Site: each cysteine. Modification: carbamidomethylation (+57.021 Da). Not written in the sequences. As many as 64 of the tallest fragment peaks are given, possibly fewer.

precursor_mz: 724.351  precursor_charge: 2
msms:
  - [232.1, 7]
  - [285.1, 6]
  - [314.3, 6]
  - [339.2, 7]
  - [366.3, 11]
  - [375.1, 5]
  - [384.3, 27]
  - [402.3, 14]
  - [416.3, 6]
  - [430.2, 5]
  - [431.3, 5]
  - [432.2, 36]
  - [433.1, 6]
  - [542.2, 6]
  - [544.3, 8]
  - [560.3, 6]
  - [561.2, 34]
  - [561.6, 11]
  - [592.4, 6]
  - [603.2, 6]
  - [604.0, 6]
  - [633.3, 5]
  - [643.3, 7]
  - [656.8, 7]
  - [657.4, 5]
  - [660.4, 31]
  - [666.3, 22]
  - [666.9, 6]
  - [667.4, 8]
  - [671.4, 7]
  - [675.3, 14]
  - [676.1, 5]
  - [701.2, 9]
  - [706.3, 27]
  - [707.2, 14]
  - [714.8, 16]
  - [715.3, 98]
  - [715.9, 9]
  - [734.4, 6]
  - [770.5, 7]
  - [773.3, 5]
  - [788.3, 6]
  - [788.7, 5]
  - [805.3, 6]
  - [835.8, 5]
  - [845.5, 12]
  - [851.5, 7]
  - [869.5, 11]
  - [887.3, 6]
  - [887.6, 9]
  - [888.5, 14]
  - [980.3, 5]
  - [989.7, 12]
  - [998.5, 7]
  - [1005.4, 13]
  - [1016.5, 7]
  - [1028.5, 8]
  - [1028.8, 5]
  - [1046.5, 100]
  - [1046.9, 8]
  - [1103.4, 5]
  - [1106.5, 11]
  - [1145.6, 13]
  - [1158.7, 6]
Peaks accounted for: 375.1: y3, 432.2: y4, 561.2: y5, 660.4: y6, 773.3: y7, 888.5: y8, 989.7: y9, 1046.5: y10, 1145.6: y11, 402.3: b5, 560.3: b7, 675.3: b8, 788.3: b9, 887.6: b10, 1016.5: b11, 544.3: y5-17, 643.3: y6-17, 1028.5: y10-18, 285.1: b4-18, 384.3: b5-18, 542.2: b7-18, 657.4: b8-18, 770.5: b9-18, 869.5: b10-18, 998.5: b11-18, 431.3: a6, 715.3: p-18^2+, 433.1: y4 iso1, 676.1: b8 iso1
Candidate: GGTSVGTDIVEGNNK 0.99
Modifications: none | Chemical formula: C58H98N18O25 | Calculated mass: 1446.6951 Da | Cleavages seen: 9 of 14 | Precursor neutral mass: 1446.687 Da

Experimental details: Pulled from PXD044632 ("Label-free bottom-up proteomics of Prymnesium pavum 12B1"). Derived from Prymnesium parvum. Sample details: strain: 12B1; material: lyophilized cell pellet; extract: tryptic peptides (urea/SDS lysate). Digested with trypsin. These are CID spectra acquired on Orbitrap Fusion. Fragment masses are of low resolution, good to about 0.5 m/z.